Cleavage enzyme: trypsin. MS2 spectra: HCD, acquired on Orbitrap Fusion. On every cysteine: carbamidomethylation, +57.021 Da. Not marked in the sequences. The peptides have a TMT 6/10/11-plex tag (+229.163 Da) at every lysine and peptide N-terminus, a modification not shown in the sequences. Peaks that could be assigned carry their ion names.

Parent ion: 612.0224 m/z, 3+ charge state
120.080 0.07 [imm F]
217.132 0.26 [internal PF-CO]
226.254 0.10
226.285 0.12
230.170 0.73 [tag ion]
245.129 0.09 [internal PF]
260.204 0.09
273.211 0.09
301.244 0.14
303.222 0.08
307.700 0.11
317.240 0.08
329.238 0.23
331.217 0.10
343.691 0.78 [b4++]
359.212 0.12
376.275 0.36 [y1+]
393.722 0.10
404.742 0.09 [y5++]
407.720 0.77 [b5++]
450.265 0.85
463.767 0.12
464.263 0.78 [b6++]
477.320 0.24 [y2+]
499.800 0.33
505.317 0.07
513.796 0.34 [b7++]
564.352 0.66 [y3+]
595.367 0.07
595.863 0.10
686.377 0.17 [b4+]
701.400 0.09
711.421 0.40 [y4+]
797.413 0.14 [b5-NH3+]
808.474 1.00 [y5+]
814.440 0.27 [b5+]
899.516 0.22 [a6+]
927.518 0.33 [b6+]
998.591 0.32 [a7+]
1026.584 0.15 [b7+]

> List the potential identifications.
- QRGDQLVPFSTK (99%)

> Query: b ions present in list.
b4, b5, b6 and b7.

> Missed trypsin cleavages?
Cleavage was missed after R2, for a total of 1.

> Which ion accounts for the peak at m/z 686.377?
m/z: 686.377 | Ion: b4+ | Description: the first 4 residues (QRGD), charge 1+

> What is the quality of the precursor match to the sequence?
The error is -3.3 ppm, given a calculated m/z of 612.0244.